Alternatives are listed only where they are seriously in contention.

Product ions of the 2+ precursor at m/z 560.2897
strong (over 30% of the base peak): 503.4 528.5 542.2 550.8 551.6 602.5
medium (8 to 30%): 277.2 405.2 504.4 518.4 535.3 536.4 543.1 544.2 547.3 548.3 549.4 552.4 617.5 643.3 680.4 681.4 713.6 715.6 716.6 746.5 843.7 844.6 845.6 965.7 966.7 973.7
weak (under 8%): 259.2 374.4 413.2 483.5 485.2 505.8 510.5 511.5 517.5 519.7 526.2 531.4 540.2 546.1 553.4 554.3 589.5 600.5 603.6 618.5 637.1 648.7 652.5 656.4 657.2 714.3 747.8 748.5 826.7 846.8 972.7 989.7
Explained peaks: 259.2 (b2-H2O) | 277.2 (b2) | 374.4 (y3) | 405.2 (b3) | 503.4 (y4) | 504.4 (y4 iso1) | 518.4 (b4) | 551.6 (precursor-H2O^2+) | 589.5 (a5) | 600.5 (b5-NH3) | 602.5 (y5) | 603.6 (y5 iso1) | 617.5 (b5) | 618.5 (b5 iso1) | 715.6 (y6) | 716.6 (y6 iso1) | 746.5 (b6) | 826.7 (y7-NH3) | 843.7 (y7) | 844.6 (y7 iso1) | 972.7 (y8) | 973.7 (b8)
Candidate sequences:
1. M(ox)EQLVEVQK (confidence 99%)
Formula: C47H82N12O17S
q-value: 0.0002
Precursor neutral mass: 1118.565 Da
Order not fixed by the main ion series: V7-Q8

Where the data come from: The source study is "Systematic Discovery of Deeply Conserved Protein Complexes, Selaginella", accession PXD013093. Sampled organism(s): Selaginella moellendorffii. Sample details: run type: fraction series; material: green tissue; extract: native protein extract, size exclusion chromatography; fraction: SEC fraction 12. Digestion of the proteins employed trypsin. The spectra were recorded on Orbitrap Fusion Lumos. MS2 resolution: low (0.5 m/z tolerance).